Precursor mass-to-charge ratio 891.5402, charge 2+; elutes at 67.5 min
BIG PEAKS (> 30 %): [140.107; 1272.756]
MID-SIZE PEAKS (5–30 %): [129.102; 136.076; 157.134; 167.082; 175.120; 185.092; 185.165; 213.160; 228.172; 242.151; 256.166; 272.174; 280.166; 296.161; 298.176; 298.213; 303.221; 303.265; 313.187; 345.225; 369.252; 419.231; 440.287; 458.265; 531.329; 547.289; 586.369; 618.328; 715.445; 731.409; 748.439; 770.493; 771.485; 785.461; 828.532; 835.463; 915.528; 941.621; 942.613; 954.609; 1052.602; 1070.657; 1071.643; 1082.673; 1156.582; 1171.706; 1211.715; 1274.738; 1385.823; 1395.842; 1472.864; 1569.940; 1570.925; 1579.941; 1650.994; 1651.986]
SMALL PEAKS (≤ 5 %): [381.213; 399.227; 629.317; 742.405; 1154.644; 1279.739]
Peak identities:
175.120,y(1) +R
345.225,y(3) +VA
531.329,y(5) +SV
715.445,y(6) +K(prop)
828.532,y(7) +L
941.621,y(8) +I
1070.657,y(9) +E
1171.706,y(10) +T
1272.756,y(11) +T
1385.823,y(12) +I
1472.864,y(13) +S
1569.940,y(14) +P
785.461,y(14)++
213.160,b(2) +VL
185.165,a(2)
280.166,internal LPS-H2O
298.176,internal LPS
399.227,internal PSIT
629.317,internal PSITTE
Proposed peptides:
1. VLPSITTEILK(prop)SVVAR (0.90)
Formula: C81H144N20O24 | Precursor error: -0.2 ppm | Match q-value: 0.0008 | Species: Homo sapiens | Observed mass: 1781.066 Da | Residues the ladder does not order: V1-L2, S12-V13, V14-A15

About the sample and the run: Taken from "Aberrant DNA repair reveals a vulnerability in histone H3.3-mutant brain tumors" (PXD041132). Organism(s): Homo sapiens. For digestion, trypsin was used. Setup: Q Exactive HF, HCD.